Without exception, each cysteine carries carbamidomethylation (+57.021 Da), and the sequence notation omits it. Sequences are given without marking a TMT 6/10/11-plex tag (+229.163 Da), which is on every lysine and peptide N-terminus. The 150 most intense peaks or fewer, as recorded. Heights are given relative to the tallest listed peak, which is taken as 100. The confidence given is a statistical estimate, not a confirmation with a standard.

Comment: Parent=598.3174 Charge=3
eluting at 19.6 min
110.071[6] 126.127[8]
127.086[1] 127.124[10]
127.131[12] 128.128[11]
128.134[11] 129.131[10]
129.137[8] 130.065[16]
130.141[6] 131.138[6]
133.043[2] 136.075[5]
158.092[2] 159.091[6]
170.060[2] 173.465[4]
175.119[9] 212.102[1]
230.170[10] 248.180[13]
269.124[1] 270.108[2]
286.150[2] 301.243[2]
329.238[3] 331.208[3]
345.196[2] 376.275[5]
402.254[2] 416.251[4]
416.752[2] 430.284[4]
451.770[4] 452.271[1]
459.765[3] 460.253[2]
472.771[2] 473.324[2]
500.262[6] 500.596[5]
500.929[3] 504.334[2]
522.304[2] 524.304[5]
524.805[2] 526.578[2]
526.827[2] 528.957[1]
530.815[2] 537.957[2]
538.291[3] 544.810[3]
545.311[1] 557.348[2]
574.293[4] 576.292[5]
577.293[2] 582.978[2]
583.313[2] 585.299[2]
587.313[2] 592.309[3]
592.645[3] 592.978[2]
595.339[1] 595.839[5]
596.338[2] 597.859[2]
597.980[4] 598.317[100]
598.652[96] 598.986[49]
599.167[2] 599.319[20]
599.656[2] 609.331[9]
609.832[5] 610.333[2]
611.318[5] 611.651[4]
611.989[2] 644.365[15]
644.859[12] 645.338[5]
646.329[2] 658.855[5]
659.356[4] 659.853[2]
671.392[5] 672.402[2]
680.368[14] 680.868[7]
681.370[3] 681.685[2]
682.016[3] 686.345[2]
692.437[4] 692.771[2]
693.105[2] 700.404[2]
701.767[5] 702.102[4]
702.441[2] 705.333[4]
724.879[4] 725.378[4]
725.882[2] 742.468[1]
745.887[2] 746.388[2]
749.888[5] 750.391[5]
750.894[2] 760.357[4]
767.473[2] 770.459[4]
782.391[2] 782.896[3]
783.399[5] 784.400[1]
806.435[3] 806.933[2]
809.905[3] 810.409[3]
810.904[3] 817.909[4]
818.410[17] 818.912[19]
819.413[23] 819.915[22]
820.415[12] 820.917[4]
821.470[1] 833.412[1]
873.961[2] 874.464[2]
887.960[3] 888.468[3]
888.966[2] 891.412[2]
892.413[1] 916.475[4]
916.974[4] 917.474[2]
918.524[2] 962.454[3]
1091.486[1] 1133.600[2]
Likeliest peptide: DKEAWEAAMQR, very high, 99%
PTMs: only the fixed ones
Explained intensity: 53%
Backbone bonds with an ion: 9 of 10
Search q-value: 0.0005
Source protein: HMG box domain-containing protein (CTHT_0026170, G0S6B6)
Residues: 218-228
Order not shown by the fragments: none
Fragment matches: 126.127 is reporter ion, 127.124 is reporter ion, 127.131 is reporter ion, 128.128 is reporter ion, 128.134 is reporter ion, 129.131 is reporter ion, 129.137 is reporter ion, 130.141 is reporter ion, 131.138 is reporter ion, 158.092 is y(1)-NH3, 159.091 is imm. W, 175.119 is y(1), 230.170 is intact tag, 286.150 is y(2)-NH3, 345.196 is b(1), 416.251 is b(3)++, 416.752 is b(3)++ isotope, 451.770 is b(4)++, 452.271 is b(4)++ isotope, 544.810 is b(5)++, 545.311 is b(5)++ isotope, 576.292 is y(5), 577.293 is y(5) isotope, 592.309 is precursor-H2O+++, 592.645 is precursor-H2O+++ isotope, 592.978 is precursor-H2O+++ 2nd isotope, 598.317 is precursor+++, 598.652 is precursor+++ isotope, 598.986 is precursor+++ 2nd isotope, 599.319 is precursor+++ 3rd isotope, 609.331 is b(6)++, 609.832 is b(6)++ isotope, 610.333 is b(6)++ 2nd isotope, 680.368 is b(8)++, 680.868 is b(8)++ isotope, 681.370 is b(8)++ 2nd isotope, 705.333 is y(6), 724.879 is y(10)++, 725.378 is y(10)++ isotope, 725.882 is y(10)++ 2nd isotope, 745.887 is b(9)++, 746.388 is b(9)++ isotope, 891.412 is y(7), 892.413 is y(7) isotope, 962.454 is y(8), 1091.486 is y(9)

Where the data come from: The sample originates from Thermochaetoides thermophila. Conditions of this sample: strain: CGMCC 3.17990; material: mycelium; medium: CCM medium; time: 3 days growth; temperature: 30, 50 and 55 °C mixed in one TMT set; fraction: 16. The peptides result from digestion with trypsin. Acquisition: HCD on Q Exactive Plus.